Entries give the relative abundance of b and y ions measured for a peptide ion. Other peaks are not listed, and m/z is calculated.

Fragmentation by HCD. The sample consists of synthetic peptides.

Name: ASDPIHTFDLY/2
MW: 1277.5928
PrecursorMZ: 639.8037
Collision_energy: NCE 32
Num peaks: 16
159.076 140 b(2)
182.081 999 y(1)
274.103 60 b(3)
295.165 170 y(2)
371.156 40 b(4)
484.240 30 b(5)
492.725 30 b(9)(2+)
503.256 10 y(8)(2+)
621.299 170 b(6)
722.347 170 b(7)
795.367 100 y(6)
869.415 60 b(8)
984.442 809 b(9)
1005.504 120 y(8)
1097.526 200 b(10)
1120.531 40 y(9)

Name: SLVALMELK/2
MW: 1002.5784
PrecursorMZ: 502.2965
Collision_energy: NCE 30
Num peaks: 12
147.113 60 y(1)
201.123 859 b(2)
260.197 170 y(2)
300.192 170 b(3)
371.229 120 b(4)
389.239 100 y(3)
402.238 30 y(7)(2+)
484.313 10 b(5)
520.280 210 y(4)
633.364 390 y(5)
704.401 959 y(6)
803.470 999 y(7)

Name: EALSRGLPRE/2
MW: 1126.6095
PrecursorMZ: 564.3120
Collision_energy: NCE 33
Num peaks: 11
148.060 40 y(1)
201.087 30 b(2)
314.171 40 b(3)
401.214 90 y(3)
490.785 160 b(9)(2+)
499.791 999 y(9)(2+)
514.298 20 y(4)
557.304 30 b(5)
571.320 120 y(5)
614.326 30 b(6)
727.421 160 y(6)

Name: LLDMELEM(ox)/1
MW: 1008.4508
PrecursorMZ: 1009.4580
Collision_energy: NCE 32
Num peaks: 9
166.053 829 y(1)
227.175 200 b(2)
295.096 300 y(2)
342.202 999 b(3)
408.180 160 y(3)
473.243 100 b(4)
602.285 390 b(5)
715.370 120 b(6)
844.412 50 b(7)

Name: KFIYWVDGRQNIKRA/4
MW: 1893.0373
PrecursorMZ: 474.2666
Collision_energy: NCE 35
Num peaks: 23
246.156 20 y(2)
276.171 20 b(2)
314.858 180 y(8)(3+)
353.200 20 y(9)(3+)
365.222 20 y(6)(2+)
369.702 20 b(5)(2+)
374.251 50 y(3)
386.223 30 y(10)(3+)
389.255 80 b(3)
448.249 20 y(11)(3+)
471.783 500 y(8)(2+)
487.335 10 y(4)
502.604 20 y(12)(3+)
529.297 999 y(9)(2+)
540.299 10 y(13)(3+)
552.318 140 b(4)
578.831 609 y(10)(2+)
583.311 10 b(9)(2+)
671.871 270 y(11)(2+)
729.437 20 y(6)
738.397 90 b(5)
753.402 230 y(12)(2+)
809.944 20 y(13)(2+)

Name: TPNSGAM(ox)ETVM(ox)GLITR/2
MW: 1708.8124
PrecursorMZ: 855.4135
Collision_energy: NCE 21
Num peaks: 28
175.119 150 y(1)
199.108 210 b(2)
276.167 200 y(2)
313.151 70 b(3)
389.251 240 y(3)
400.183 120 b(4)
457.204 100 b(5)
528.241 170 b(6)
559.356 180 y(5)
655.826 60 y(12)(2+)
675.277 60 b(7)
699.342 70 y(13)(2+)
706.392 240 y(6)
756.363 999 y(14)(2+)
804.319 130 b(8)
804.890 440 y(15)(2+)
905.367 60 b(9)
906.508 180 y(8)
1004.435 80 b(10)
1035.550 200 y(9)
1151.471 60 b(11)
1182.586 220 y(10)
1253.623 150 y(11)
1310.644 270 y(12)
1321.576 80 b(13)
1397.676 200 y(13)
1434.660 160 b(14)
1511.719 80 y(14)

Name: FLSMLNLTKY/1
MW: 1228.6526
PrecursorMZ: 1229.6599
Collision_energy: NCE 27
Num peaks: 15
261.160 130 b(2)
310.176 220 y(2)
348.192 300 b(3)
411.224 130 y(3)
479.232 270 b(4)
524.308 220 y(4)
592.316 290 b(5)
638.351 779 y(5)
706.359 599 b(6)
751.435 380 y(6)
819.443 999 b(7)
882.475 290 y(7)
920.491 519 b(8)
969.507 440 y(8)
1048.586 250 b(9)

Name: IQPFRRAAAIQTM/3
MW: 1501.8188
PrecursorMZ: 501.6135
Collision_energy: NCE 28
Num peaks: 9
150.058 320 y(1)
242.150 60 b(2)
251.106 260 y(2)
506.296 150 b(9)(2+)
562.838 450 b(10)(2+)
626.867 999 b(11)(2+)
631.345 250 y(11)(2+)
677.391 430 b(12)(2+)
695.375 20 y(12)(2+)

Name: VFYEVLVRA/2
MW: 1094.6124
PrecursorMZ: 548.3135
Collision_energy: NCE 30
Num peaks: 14
246.156 60 y(2)
247.144 390 b(2)
345.224 90 y(3)
410.207 50 b(3)
425.245 60 y(7)(2+)
458.309 240 y(4)
498.779 20 y(8)(2+)
539.250 60 b(4)
557.377 350 y(5)
638.318 10 b(5)
686.420 400 y(6)
849.483 999 y(7)
850.471 350 b(7)
996.551 150 y(8)

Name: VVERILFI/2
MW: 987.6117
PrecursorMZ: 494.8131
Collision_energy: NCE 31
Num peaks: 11
132.102 350 y(1)
199.144 150 b(2)
279.170 370 y(2)
299.190 90 b(5)(2+)
484.288 190 b(4)
597.372 360 b(5)
661.440 130 y(5)
710.456 999 b(6)
790.482 969 y(6)
857.524 519 b(7)
889.551 410 y(7)

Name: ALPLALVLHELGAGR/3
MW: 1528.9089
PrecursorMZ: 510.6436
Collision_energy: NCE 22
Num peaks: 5
185.128 156 b(2)
532.814 31 y(10)(2+)
568.333 156 y(11)(2+)
624.875 62 y(12)(2+)
673.401 999 y(13)(2+)